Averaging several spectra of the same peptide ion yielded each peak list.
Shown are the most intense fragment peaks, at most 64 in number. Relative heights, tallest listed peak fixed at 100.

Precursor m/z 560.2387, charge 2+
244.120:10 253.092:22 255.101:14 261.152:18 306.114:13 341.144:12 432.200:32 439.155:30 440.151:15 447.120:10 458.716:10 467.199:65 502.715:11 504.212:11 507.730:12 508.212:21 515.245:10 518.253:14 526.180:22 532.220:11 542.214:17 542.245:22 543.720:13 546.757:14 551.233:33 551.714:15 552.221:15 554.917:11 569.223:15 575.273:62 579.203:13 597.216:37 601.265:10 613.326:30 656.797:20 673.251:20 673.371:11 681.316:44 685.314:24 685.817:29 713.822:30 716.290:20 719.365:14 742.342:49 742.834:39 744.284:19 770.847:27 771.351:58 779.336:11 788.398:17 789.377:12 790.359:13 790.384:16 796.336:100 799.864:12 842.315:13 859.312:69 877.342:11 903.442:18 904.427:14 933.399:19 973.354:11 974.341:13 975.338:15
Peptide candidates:
1. DAHDSAFDNK | very strong
Formula: C46H66N14O19
Order taken from the database: none
Assignments: 244.120 y2-NH3; 261.152 y2; 306.114 b3-H2O; 439.155 b4; 440.151 b4 iso1; 467.199 y8^2; 502.715 y9^2; 526.180 b5; 551.233 precursor-H2O^2; 551.714 precursor-NH3^2; 552.221 precursor-NH3^2 iso1; 569.223 a6; 579.203 b6-H2O; 597.216 b6; 681.316 y6; 716.290 a7; 744.284 b7; 796.336 y7; 859.312 b8; 933.399 y8; 973.354 b9

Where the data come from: Source organism: Zea mays. Fragmentation type: CID.